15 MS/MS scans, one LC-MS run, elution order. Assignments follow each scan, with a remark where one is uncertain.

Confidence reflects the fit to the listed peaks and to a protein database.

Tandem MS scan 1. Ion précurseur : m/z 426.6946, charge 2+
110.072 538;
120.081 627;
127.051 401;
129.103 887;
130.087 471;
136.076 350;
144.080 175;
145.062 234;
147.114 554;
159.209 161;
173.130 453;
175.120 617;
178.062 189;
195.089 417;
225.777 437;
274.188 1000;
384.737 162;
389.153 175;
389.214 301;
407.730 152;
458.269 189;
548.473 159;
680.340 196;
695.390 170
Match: unassigned

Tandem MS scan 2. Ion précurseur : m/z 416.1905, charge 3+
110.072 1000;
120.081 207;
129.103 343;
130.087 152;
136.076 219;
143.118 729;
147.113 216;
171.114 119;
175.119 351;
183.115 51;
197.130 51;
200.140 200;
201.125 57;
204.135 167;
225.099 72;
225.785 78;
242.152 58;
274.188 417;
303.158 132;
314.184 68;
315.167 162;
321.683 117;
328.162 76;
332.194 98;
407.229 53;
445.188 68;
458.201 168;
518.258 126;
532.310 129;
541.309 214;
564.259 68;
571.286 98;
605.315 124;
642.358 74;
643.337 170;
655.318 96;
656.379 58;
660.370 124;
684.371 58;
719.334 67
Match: HSGYFHEDVR
Confidence in the match: 90%
Formula: C55H75N17O17
Monoisotopic mass: 1245.5527 Da
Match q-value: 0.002
Assigned peaks:
mz,ion
110.072,Imm-H
120.081,Imm-F
136.076,Imm-Y
175.119,y1
225.099,b2
274.188,y2
328.162,y5++
445.188,b4
518.258,y4
655.318,y5

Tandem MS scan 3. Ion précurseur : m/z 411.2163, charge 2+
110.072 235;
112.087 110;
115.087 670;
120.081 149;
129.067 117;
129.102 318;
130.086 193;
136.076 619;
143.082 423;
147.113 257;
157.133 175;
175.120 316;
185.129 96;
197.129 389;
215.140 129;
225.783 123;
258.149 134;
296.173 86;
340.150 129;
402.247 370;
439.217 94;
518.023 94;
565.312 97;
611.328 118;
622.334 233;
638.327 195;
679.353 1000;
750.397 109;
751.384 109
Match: AAGGYGGIR
Confidence in the match: 98%
Formula: C35H56N12O11
Monoisotopic mass: 820.4192 Da
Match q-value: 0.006
Assigned peaks:
mz,ion
112.087,Imm-R-NH3
115.087,a2
129.067,AG internal
136.076,Imm-Y
143.082,b2
175.120,y1
402.247,y4
565.312,y5
622.334,y6
679.353,y7
750.397,y8

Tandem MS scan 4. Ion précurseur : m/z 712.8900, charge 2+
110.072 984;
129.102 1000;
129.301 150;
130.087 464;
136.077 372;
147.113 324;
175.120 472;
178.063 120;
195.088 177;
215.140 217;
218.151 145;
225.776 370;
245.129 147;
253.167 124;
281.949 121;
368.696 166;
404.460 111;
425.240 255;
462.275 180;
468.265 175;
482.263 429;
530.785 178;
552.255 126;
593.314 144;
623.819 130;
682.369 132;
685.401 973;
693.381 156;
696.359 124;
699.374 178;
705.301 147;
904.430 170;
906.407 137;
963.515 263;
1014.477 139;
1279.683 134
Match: unknown

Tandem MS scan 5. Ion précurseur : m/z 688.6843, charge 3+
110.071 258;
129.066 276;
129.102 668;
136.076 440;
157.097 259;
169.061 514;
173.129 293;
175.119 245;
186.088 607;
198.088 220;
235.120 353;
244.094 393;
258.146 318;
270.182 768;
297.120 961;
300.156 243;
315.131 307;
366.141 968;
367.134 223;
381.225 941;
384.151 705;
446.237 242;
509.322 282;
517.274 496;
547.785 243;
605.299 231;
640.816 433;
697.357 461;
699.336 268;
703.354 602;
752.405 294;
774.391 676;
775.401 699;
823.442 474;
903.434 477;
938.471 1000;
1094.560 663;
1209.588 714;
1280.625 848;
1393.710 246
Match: EGQSIGVVADGQDKNGKPHK
Confidence in the match: 90%
Formula: C86H142N28O31
Monoisotopic mass: 2063.0396 Da
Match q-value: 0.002
Assigned peaks:
mz,ion
110.071,Imm-H
129.102,y1-H2O
169.061,b2-H2O
244.094,ADG internal
258.146,SIG internal
270.182,IGV internal
297.120,b3-H2O
315.131,b3
381.225,y3
384.151,b4-H2O
509.322,y4
517.274,y9-H2O++
697.357,y13++
752.405,b8-H2O
775.401,y15++
823.442,b9-H2O
938.471,b10-H2O
1393.710,y13

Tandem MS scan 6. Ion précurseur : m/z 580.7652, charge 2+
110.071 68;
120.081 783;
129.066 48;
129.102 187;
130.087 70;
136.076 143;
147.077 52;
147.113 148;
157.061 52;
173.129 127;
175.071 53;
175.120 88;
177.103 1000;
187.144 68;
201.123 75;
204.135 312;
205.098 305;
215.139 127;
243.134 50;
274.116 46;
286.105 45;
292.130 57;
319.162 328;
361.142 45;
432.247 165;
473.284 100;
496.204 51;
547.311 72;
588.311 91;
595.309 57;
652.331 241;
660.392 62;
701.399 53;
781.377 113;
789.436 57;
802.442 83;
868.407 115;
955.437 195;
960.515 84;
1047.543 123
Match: none found

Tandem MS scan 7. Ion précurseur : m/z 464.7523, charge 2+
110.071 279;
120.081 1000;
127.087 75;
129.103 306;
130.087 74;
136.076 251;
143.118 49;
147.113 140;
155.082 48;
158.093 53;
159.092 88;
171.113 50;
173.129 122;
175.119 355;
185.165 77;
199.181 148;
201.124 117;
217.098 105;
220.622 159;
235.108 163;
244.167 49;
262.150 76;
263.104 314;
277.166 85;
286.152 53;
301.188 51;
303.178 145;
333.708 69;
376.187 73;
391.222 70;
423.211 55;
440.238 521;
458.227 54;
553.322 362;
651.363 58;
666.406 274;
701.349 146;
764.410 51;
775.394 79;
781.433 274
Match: FDLLHQR
Confidence in the match: 95%
Formula: C42H65N13O11
Monoisotopic mass: 927.4926 Da
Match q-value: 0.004
Assigned peaks:
mz,ion
110.071,Imm-H
120.081,Imm-F
158.093,y1-NH3
175.119,y1
235.108,a2
263.104,b2
277.166,y4++
286.152,y2-NH3
303.178,y2
333.708,y5++
376.187,b3
391.222,y6++
423.211,y3-NH3
440.238,y3
553.322,y4
666.406,y5
764.410,y6-NH3
781.433,y6

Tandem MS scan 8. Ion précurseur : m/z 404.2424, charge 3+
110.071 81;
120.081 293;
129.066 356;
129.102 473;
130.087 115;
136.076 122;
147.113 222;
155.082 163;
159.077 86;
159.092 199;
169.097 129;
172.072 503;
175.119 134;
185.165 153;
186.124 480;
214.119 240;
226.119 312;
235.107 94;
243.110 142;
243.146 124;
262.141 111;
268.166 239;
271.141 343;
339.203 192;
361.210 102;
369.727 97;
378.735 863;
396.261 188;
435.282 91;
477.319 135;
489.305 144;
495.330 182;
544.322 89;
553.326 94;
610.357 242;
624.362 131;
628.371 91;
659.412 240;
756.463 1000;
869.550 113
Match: AGNVLPGIKVDK
Confidence in the match: 65%
Other possibilities: AGNVIPGIKVDK, probability 30%
Assigned peaks for the leading candidate:
mz,ion
129.066,b2
129.102,y1-H2O
130.087,y1-NH3
147.113,y1
243.110,b3
262.141,y2
268.166,LPG internal
271.141,GNV internal
361.210,y3
369.727,y7-H2O++
378.735,y7++
396.261,PGIK internal
435.282,y8++
489.305,y4
495.330,PGIKV internal
610.357,PGIKVD internal
659.412,y6
756.463,y7
869.550,y8

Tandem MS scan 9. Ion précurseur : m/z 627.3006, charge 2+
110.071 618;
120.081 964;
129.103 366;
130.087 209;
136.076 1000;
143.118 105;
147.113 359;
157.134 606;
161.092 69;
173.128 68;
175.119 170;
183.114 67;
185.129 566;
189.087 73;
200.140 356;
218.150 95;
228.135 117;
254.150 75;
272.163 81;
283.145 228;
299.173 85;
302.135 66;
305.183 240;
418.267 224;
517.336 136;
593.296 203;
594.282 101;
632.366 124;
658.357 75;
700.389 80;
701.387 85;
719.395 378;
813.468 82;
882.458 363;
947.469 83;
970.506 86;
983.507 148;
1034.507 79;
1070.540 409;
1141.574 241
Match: unidentified

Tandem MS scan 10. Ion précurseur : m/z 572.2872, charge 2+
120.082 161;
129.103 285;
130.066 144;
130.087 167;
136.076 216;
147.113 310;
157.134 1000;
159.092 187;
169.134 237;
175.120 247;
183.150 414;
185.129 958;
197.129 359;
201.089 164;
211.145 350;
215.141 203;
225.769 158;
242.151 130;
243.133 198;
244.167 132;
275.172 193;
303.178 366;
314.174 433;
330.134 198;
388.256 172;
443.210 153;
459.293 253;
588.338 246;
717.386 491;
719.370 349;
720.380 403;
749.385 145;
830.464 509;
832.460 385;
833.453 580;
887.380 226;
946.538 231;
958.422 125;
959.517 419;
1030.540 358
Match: no peptide assigned

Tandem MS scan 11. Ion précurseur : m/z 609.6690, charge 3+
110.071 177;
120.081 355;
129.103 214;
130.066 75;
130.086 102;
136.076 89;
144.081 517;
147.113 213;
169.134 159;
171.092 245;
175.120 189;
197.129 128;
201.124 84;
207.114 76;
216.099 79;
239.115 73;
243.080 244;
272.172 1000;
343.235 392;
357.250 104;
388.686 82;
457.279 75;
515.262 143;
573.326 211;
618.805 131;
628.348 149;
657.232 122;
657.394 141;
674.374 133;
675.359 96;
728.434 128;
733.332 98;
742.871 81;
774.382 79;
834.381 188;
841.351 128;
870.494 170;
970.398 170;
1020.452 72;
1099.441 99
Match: HTIYIVTEPVTPLSEK
Confidence in the match: 90%
Formula: C84H135N19O26
Monoisotopic mass: 1825.9826 Da
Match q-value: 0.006
Assigned peaks:
mz,ion
110.071,Imm-H
129.103,y1-H2O
130.086,y1-NH3
136.076,Imm-Y
147.113,y1
239.115,b2
515.262,b4
573.326,y5
628.348,b5
674.374,y6
870.494,y8

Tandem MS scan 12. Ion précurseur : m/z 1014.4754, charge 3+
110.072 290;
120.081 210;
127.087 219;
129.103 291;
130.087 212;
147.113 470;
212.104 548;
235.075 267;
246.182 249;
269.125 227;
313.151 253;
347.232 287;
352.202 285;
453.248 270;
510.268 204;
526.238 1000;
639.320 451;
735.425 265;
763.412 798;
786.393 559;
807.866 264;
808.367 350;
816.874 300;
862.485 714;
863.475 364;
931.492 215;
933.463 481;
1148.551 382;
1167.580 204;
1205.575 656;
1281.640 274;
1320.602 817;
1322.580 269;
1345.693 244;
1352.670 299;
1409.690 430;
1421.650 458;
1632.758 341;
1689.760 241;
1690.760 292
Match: no reliable match

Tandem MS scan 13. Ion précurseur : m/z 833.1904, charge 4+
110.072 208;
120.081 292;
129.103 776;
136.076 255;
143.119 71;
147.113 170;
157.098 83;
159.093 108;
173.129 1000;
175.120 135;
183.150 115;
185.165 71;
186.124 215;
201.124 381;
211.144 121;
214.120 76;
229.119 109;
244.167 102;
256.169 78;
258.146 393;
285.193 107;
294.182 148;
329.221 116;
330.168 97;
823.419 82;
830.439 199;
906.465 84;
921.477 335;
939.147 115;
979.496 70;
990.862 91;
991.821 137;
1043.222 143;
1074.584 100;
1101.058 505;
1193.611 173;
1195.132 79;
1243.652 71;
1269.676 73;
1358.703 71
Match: no confident match

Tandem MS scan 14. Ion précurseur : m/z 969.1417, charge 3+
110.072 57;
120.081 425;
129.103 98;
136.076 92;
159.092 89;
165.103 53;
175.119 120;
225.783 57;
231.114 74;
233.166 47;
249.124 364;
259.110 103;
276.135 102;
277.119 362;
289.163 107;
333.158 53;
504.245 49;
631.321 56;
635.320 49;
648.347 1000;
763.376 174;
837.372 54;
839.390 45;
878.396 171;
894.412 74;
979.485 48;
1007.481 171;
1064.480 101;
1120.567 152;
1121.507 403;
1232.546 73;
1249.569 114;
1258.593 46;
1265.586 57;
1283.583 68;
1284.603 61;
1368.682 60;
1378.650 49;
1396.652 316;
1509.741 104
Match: EFIPALSHESDGLIFQGWDDPYVNR
Confidence in the match: 90%
Formula: C133H189N33O41
Monoisotopic mass: 2904.3719 Da
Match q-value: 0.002
Assigned peaks:
mz,ion
110.072,Imm-H
120.081,Imm-F
136.076,Imm-Y
159.092,Imm-W
175.119,y1
249.124,a2
259.110,b2-H2O
276.135,FQ internal
277.119,b2
289.163,y2
333.158,FQG internal
631.321,y5-NH3
648.347,y5
763.376,y6
878.396,y7
1064.480,y8
1121.507,y9
1232.546,y10-NH3
1249.569,y10
1258.593,y22++
1265.586,b12-H2O
1283.583,b12
1368.682,a13
1378.650,b13-H2O
1396.652,b13
1509.741,b14

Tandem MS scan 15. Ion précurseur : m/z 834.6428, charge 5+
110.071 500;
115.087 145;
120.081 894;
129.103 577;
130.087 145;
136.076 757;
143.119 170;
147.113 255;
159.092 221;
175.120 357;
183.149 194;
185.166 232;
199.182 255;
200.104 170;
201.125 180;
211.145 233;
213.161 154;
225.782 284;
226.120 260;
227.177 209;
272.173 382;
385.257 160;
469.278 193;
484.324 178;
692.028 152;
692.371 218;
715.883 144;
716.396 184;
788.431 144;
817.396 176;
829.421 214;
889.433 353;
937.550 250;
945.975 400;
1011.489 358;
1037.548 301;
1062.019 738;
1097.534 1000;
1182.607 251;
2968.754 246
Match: unidentified

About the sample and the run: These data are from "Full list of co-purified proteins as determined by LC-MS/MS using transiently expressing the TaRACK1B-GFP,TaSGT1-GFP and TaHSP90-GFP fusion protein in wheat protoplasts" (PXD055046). The sample comes from Triticum aestivum. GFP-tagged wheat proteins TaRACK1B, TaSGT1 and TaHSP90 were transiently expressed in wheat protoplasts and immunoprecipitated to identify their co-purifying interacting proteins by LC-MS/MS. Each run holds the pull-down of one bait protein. Protoplasts harvested 16 h after transfection, lysed, immunoprecipitated on beads, glycine elution; SDS lysis, overnight trypsin digestion, C18 desalting; nanoLC (Easy nLC) Q Exactive LC-MS/MS, data-dependent acquisition. The digest was prepared with trypsin. Dissociation method: HCD.